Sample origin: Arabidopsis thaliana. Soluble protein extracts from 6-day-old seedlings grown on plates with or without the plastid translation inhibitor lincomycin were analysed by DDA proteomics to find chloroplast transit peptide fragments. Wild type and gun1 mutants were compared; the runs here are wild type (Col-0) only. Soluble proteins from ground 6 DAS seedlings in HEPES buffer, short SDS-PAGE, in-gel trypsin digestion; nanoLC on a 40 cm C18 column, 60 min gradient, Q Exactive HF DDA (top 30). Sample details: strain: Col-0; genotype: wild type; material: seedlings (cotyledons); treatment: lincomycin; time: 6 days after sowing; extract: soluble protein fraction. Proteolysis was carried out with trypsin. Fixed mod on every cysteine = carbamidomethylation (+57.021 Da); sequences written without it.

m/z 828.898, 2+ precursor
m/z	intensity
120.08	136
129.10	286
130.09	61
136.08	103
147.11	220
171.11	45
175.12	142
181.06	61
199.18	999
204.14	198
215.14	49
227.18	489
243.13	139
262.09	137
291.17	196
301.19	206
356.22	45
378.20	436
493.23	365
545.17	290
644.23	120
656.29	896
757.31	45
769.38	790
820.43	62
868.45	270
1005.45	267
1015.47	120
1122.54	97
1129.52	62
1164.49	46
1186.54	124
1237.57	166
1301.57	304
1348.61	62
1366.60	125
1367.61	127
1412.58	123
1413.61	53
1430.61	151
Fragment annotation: {"147.11": "y1 +K", "204.14": "y2 +G", "291.17": "y3 +S", "378.20": "y4 +S", "493.23": "y5 +D", "656.29": "y6 +Y", "769.38": "y7 +I", "868.45": "y8 +V", "1015.47": "y9 +M(+15.99)", "1129.52": "y10 +N", "1186.54": "y11 +G", "1301.57": "y12 +N(+0.98)", "1430.61": "y13 +E", "227.18": "b2 +IL", "356.22": "b3 +E", "1366.60": "b12", "129.10": "y1-H2O", "130.09": "y1-NH3", "1122.54": "y11-CH4SO", "1412.58": "y13-H2O", "1413.61": "y13-NH3", "1348.61": "b12-H2O", "199.18": "a2", "215.14": "int(LE-CO)", "243.13": "int(LE)", "262.09": "int(NM(+15.99))", "136.08": "imm(Y)", "1367.61": "b12 isotope"}
Interpretation: ILEN(+0.98)GNM(+15.99)VIYDSSGK
Certainty: high, 99%
Modifications: deamidation on N4 and oxidation on M7
Molecular formula: C70H113N17O27S
Bonds covered: 13 of 14
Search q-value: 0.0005
Protein: EP1-like glycoprotein 3 (At1g78850, Q9ZVA4)
Position in protein: 138-152
Observed mass: 1655.781 Da
Stretches of unproven order: none